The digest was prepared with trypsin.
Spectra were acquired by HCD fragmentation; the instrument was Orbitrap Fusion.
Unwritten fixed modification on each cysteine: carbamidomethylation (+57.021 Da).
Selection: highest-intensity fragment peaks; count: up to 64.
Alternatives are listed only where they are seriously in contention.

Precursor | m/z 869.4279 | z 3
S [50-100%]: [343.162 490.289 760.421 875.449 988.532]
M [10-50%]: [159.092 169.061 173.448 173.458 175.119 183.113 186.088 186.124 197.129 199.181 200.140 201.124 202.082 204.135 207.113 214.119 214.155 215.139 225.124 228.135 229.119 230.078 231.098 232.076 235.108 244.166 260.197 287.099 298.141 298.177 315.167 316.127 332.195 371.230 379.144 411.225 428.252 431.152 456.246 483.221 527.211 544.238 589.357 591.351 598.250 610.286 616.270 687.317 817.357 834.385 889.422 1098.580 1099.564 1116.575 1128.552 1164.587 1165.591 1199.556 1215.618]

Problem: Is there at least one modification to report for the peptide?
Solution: No modification to report.

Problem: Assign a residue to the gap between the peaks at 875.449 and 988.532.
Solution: Here the gap is 113.083, a match for leucine or isoleucine (L/I) with its residue mass of 113.084.

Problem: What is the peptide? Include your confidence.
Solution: LDNLCAFLDSNNLQIDGNVTEIK (prob. 99%)

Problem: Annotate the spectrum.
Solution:
ion	m/z
y9	988.532
y8	875.449
b3	343.162
y7	760.421
y4	490.289
y10-NH3	1099.564
int NL-CO	200.140
b2	229.119
int NL	228.135
a2	201.124
y2	260.197
b4	456.246
a4	428.252
int CAF	379.144
int NV-CO	186.124
b7-NH3	817.357
int DN	230.078
b7	834.385
int DGN	287.099
y10-H2O	1098.580
a3	315.167
int NV	214.119
int DSNN	431.152
int CA	232.076
y3-H2O	371.230
int TE	231.098
b6	687.317
int SN	202.082
int AFL	332.195
y5	589.357
int SNN	316.127

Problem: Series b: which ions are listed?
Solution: b2, b3, b4, b6 and b7.